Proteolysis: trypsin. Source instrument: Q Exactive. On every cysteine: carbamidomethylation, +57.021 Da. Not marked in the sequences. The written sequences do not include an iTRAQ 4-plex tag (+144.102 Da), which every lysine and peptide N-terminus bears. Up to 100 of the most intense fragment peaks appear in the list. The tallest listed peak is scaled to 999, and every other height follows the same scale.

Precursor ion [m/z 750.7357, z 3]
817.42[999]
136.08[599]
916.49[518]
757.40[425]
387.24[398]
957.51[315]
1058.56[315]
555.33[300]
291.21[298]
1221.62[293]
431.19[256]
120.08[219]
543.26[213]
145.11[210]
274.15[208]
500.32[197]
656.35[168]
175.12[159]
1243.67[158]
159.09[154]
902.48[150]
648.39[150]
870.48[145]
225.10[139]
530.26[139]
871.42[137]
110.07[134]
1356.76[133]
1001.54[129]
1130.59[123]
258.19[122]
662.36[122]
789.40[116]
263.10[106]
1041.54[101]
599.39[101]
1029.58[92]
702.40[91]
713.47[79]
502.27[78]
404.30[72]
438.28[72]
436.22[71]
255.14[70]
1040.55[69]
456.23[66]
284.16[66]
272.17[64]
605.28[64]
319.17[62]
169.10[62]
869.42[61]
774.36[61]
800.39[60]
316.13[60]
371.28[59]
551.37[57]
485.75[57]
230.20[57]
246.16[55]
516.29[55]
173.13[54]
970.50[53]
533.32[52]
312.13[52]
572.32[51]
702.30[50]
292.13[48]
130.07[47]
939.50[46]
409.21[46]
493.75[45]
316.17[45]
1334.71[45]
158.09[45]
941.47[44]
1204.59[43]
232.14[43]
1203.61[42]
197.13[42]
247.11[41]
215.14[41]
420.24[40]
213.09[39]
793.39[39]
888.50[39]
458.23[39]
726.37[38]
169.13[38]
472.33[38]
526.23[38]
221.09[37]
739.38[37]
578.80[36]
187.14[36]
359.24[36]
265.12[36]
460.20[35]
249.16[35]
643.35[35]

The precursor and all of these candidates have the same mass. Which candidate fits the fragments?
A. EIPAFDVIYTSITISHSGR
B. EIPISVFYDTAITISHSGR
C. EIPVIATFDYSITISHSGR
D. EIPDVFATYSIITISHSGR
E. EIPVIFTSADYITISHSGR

A.

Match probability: 0.99
Peak annotations: b6 (817.42) | immonium Y (136.08) | b7 (916.49) | y7 (757.40) | b2 (387.24) | y9 (957.51) | y10 (1058.56) | b4 (555.33) | y11 (1221.62) | int(PAFD) (431.19) | immonium F (120.08) | y5 (543.26) | tag ion (145.11) | b1 (274.15) | y6 (656.35) | y1 (175.12) | y8 (870.48) | int(SH) (225.10) | int(PAFDV) (530.26) | immonium H (110.07) | int(FD) (263.10) | y10-NH3 (1041.54) | b8 (1029.58) | y10-H2O (1040.55) | y4 (456.23) | y3 (319.17) | int(PA) (169.10) | a1 (246.16) | int(SHS) (312.13) | y9-H2O (939.50) | int(PAF) (316.17) | y12 (1334.71) | y1-NH3 (158.09) | y11-NH3 (1204.59) | y2 (232.14) | y11-H2O (1203.61) | int(IT-H2O) (197.13) | int(YT-H2O) (247.11) | int(IT) (215.14) | a7 (888.50) | y5-NH3 (526.23) | y7-H2O (739.38) | int(IT-CO) (187.14) | a2 (359.24) | int(YT) (265.12) | int(PAFDVI) (643.35)